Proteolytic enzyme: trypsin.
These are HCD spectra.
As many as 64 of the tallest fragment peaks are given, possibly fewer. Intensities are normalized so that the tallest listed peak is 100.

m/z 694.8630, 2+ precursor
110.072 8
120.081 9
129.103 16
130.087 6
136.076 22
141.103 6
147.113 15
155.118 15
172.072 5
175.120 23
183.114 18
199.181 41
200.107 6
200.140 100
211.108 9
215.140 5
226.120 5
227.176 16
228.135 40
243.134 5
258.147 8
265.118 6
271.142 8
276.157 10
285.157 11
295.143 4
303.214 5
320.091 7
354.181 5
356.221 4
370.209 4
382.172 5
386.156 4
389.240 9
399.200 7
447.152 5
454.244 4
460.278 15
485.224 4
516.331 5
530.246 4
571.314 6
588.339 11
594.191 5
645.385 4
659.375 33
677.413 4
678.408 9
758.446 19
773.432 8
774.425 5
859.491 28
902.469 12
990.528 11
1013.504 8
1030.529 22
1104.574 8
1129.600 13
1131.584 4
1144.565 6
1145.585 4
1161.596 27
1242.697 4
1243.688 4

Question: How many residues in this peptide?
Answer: Peptide length = 13 residues.

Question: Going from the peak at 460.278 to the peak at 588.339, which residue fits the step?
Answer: The interval measures 128.061 and matches glutamine (Q), residue mass 128.059.

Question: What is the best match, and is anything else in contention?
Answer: NLGNMTVAQAIEK
Probability: 99%

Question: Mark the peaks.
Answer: y1-18 = 129.103, y1-17 = 130.087, y1 = 147.113, internal-GN = 172.072, a2 = 200.140, b2-17 = 211.108, internal-IE-28 = 215.140, b2 = 228.135, internal-IE = 243.134, y2-18 = 258.147, internal-AQA = 271.142, y2 = 276.157, b3 = 285.157, internal-VAQA = 370.209, b4-17 = 382.172, y3 = 389.240, b4 = 399.200, y4 = 460.278, b5 = 530.246, y5-17 = 571.314, y5 = 588.339, y6 = 659.375, y7 = 758.446, y8 = 859.491, y9 = 990.528, y10 = 1104.574, y11-17 = 1144.565, y11 = 1161.596